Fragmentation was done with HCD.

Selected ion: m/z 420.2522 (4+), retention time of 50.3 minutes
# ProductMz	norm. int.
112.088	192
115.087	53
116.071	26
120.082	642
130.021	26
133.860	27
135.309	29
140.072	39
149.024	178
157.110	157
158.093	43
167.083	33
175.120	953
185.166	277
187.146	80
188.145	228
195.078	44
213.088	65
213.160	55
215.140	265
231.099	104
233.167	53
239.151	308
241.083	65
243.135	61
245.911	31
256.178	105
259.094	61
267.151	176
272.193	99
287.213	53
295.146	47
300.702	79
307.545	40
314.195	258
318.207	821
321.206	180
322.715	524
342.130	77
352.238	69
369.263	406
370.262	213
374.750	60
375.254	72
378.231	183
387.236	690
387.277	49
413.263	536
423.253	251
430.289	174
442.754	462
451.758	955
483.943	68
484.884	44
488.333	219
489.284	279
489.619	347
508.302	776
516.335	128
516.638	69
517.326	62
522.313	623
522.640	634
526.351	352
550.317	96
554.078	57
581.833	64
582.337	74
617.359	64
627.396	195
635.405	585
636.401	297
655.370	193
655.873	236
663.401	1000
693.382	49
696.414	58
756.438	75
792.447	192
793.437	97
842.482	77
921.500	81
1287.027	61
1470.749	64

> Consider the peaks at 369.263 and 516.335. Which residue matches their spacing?
The spacing comes out at 147.072. That corresponds to phenylalanine (F), residue mass 147.068.

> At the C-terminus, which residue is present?
R, that is, arginine.

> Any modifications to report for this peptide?
Negative.

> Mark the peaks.
y1 +R = 175.120 | y3 +VR = 430.289 | y4++ +L = 272.193 | y5++ +T = 322.715 | y6++ +E = 387.236 | y7++ +E = 451.758 | y8++ +L = 508.302 | y9++ +F = 581.833 | y10++ +F = 655.370 | y11+++ +R = 489.284 | b2 +LV = 213.160 | b3 +R = 369.263 | b4 +F = 516.335 | b5 +F = 663.401 | y1-H2O = 157.110 | y1-NH3 = 158.093 | y2-NH3 = 314.195 | y3-NH3 = 413.263 | y4-NH3 = 526.351 | y5-NH3 = 627.396 | y6-NH3 = 756.438 | y6-H2O++ = 378.231 | y7-H2O++ = 442.754 | b3-NH3 = 352.238 | a2 = 185.166 | a4 = 488.333 | a5 = 635.405 | int(TL-CO) = 187.146 | int(ET-H2O) = 213.088 | int(TL) = 215.140 | int(ET) = 231.099 | int(EE-H2O) = 241.083 | int(LE) = 243.135 | int(VR) = 256.178 | int(EE) = 259.094 | int(FF-CO) = 267.151 | int(FF) = 295.146 | int(VRFF) = 550.317 | R-NH3 immonium = 112.088 | F immonium = 120.082 | y11+++ isotope = 489.619 | y9++ isotope = 582.337 | y10++ isotope = 655.873

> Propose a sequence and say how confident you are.
LVRFFLEETLVRR (confident, 99%)